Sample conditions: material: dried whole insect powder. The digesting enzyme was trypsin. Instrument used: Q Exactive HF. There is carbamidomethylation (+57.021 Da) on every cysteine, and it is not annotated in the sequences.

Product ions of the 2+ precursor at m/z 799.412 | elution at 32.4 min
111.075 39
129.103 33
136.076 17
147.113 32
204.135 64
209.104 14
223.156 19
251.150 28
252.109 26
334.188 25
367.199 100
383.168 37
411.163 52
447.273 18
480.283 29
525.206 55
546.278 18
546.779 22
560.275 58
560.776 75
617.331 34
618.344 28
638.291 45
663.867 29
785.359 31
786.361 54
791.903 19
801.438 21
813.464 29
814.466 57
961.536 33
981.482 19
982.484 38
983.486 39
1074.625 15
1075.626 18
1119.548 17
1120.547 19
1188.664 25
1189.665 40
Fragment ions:
ion	m/z
y1 +K	147.113
y2 +G	204.135
y3 +Y	367.199
y4 +I	480.283
y7 +PVH	813.464
b4	411.163
b5 +N	525.206
b6 +L	638.291
b7 +F	785.359
b9 +PV	981.482
y1-H2O	129.103
a4	383.168
internal PVH	334.188
internal PVHI	447.273
Imm-Y	136.076
Possible identities:
  DSAHNLFPVHIYGK, probability 99%
Molecular formula: C74H108N20O20
Monoisotopic mass: 1596.8049 Da
Intensity explained: 43%
Backbone bonds with an ion: 9 of 13
Residues whose order the peaks leave open: D1-H4, P8-V9